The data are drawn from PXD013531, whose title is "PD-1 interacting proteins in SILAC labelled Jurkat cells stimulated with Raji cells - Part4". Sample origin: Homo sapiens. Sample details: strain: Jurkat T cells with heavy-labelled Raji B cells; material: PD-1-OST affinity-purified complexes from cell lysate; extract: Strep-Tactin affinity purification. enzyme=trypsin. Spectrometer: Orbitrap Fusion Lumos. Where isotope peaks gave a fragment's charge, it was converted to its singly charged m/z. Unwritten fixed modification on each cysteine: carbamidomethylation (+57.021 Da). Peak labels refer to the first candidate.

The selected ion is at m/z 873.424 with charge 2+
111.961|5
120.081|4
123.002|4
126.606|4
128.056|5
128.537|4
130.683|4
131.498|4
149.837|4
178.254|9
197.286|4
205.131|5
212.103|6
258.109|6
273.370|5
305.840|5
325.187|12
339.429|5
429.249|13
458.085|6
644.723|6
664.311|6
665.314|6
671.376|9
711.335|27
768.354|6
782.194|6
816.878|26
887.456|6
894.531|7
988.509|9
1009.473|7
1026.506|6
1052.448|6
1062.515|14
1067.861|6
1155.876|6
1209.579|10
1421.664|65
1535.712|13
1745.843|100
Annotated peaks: 1745.843 precursor | 1421.664 y11 | 711.335 y11²⁺ | 816.878 y13²⁺ | 1062.515 y8 | 1535.712 y12 | 429.249 y3 | 325.187 b3 | 1209.579 y9 | 671.376 y5 | 768.354 y12²⁺ | 212.103 internal PN | 120.081 immonium F
Sequences that fit:
  IPNPDFFEDLEPFR[+10.0083] - very high
Mods: a heavy SILAC label on R14
Formula: C76[13C]6H114N14[15N]4O24
Calculated monoisotopic mass: 1744.8336 Da
Cleavages seen: 7 of 13
From protein: Calnexin (CANX, P27824)
Stretches of unproven order: P4-D5, F7-D9, L10-E11, P12-R14